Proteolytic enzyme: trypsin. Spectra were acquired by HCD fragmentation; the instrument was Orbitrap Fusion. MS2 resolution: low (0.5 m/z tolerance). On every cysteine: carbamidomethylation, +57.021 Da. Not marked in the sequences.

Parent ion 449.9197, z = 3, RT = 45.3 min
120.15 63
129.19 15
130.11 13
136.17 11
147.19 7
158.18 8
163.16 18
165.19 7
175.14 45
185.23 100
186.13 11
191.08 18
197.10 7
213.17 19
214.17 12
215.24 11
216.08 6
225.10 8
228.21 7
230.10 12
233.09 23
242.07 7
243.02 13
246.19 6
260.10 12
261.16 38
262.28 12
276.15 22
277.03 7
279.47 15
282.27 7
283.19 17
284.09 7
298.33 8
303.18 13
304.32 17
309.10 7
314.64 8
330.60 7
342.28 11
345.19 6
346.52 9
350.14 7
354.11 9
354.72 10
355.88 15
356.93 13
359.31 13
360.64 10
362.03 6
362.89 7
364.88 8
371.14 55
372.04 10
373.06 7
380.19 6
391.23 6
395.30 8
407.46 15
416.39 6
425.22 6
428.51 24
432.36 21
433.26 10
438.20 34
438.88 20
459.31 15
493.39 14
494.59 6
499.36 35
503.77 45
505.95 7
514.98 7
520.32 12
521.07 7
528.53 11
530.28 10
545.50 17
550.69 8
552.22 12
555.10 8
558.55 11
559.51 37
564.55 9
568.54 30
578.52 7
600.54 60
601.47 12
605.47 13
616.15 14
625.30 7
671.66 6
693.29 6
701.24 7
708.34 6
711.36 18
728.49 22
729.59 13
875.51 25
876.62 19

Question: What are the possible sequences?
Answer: VLEMFQTKPVR, confident

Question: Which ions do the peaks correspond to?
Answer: 120.15 = Imm-F, 175.14 = y1, 185.23 = a2, 213.17 = b2, 342.28 = b3, 364.88 = y6++, 371.14 = y3, 372.04 = y3 M+1, 425.22 = b7++, 438.20 = y7++, 499.36 = y4, 503.77 = y8++, 568.54 = y9++, 600.54 = y5, 601.47 = y5 M+1, 728.49 = y6, 729.59 = y6 M+1, 875.51 = y7

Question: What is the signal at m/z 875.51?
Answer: The ion y7 accounts for m/z 875.51: the last 7 residues (FQTKPVR), charge 1+.

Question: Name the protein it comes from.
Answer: HlyC/CorC family transporter (KEC54_12545, A0AAX3WPU1), residues 308 to 318; number of other genes with the same peptide: 1.

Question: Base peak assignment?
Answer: m/z: 185.23 | Ion: a2 | Description: the first 2 residues (VL), charge 1+, minus CO